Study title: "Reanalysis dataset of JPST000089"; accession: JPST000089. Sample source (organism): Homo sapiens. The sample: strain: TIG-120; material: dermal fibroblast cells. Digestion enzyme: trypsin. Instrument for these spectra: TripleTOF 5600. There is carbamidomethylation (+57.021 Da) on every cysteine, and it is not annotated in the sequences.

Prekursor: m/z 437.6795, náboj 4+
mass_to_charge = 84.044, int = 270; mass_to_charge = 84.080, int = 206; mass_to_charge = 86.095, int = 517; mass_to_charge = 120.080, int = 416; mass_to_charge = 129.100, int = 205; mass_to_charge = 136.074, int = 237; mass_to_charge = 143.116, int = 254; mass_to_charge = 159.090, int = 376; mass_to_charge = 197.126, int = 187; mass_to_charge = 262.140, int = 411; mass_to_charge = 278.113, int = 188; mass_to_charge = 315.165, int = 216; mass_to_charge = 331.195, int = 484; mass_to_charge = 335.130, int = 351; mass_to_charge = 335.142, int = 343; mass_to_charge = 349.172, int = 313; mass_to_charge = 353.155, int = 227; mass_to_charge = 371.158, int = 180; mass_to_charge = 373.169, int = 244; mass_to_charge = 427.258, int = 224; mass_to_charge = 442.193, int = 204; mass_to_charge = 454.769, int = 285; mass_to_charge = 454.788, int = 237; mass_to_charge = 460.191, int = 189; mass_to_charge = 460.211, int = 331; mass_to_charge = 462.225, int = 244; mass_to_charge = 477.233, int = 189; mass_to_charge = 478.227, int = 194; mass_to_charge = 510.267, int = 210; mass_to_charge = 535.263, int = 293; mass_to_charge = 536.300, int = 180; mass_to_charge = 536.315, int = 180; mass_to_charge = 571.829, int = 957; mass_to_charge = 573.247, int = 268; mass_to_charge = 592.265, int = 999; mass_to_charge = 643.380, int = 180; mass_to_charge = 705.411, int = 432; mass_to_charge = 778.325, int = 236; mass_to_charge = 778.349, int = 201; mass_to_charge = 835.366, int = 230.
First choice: YNGVFQECCQAEDK (90%)
Elemental formula: C72H106N20O27S2
Matched intensity: 23%
Cleavages seen: 4 of 13
Residues whose order the peaks leave open: Y1-N2, V4-Q10, A11-E12, D13-K14
Peak identities: F immonium 120.08, y2+ 262.14, b3+ 335.13, E-H2O immonium 84.04, y5-NH3+ 573.25, y3-H2O+ 373.17, y4+ 462.23, Y immonium 136.07, K-NH3 immonium 84.08, b2+ 278.11